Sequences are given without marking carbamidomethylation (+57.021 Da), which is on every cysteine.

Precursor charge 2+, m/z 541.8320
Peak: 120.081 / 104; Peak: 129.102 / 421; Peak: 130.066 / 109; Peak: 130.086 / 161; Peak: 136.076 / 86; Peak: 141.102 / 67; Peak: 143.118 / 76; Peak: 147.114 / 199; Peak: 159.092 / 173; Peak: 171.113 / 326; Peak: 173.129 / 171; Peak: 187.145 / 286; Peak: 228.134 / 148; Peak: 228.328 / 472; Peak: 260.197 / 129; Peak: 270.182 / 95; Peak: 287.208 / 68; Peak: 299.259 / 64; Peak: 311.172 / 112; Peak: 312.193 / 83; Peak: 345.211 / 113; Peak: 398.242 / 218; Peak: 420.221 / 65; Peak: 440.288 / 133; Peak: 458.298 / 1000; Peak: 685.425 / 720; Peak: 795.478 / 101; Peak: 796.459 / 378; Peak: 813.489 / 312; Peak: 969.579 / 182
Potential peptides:
#1 LGVQGGIPTIK [99%]
PTMs: none; Molecular formula: C49H87N13O14; Calculated monoisotopic mass: 1081.6495 Da; Error: -0.1 ppm; Bonds covered: 7 of 10; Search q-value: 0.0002; Protein match: LysM domain/BON superfamily protein (NCTC10529_01113, A0AAX2J3G1); Taxon: Kingella kingae; Observed mass: 1081.649 Da
Peaks accounted for: 147.114 y1+; 260.197 y2+; 458.298 y4+; 685.425 y7+; 813.489 y8+; 969.579 y10+; 171.113 b2+; 270.182 b3+; 398.242 b4+; 129.102 y1-H2O+; 130.086 y1-NH3+; 440.288 y4-H2O+; 795.478 y8-H2O+; 796.459 y8-NH3+; 143.118 a2+; 228.134 internal VQ; 312.193 internal IPT

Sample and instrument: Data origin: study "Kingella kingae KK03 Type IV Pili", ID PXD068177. Biological source: Kingella kingae PYKK081. Conditions of this sample: strain: KK03; genotype: wild type; material: purified type IV pili; medium: chocolate agar. The protein sample was treated with trypsin for digestion. Instrument | Orbitrap Exploris 480.